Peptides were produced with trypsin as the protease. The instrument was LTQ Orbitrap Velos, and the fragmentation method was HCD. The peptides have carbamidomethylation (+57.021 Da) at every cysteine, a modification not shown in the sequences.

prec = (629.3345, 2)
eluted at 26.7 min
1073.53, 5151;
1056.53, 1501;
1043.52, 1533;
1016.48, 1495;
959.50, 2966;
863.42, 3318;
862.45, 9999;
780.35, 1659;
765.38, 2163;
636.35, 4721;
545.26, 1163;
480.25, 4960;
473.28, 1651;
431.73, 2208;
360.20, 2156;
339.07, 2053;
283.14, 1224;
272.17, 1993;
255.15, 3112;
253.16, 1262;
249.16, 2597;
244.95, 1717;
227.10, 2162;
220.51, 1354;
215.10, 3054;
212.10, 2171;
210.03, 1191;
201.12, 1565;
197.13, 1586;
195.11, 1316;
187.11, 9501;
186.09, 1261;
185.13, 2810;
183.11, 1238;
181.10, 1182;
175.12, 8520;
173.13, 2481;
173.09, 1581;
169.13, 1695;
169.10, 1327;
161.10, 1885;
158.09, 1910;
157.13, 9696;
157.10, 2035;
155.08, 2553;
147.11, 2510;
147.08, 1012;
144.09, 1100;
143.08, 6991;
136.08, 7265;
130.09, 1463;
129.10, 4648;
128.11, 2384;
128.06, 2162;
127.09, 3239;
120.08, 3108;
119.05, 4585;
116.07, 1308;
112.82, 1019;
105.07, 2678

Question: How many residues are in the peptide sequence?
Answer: Number of residues: 12.

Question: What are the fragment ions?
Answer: 862.45 is y7, 157.13 is a2, 175.12 is y1, 136.08 is imm(Y), 1073.53 is y10, 480.25 is y8²⁺, 636.35 is y5, 959.50 is y8, 185.13 is b2, 431.73 is y7²⁺, 212.10 is int(GGP), 765.38 is y6, 360.20 is y3, 158.09 is y1-NH3, 473.28 is y4, 1056.53 is y10-NH3

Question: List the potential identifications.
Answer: ALGGPPEYLGQR
Conf.: near certain

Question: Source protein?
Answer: Probable G-protein coupled receptor 162 (Gpr162, Q3UN16), residues 448 to 459.

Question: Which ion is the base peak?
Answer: m/z 862.45: y7, the last 7 residues (PEYLGQR), charge 1+.

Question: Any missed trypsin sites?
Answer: No, none.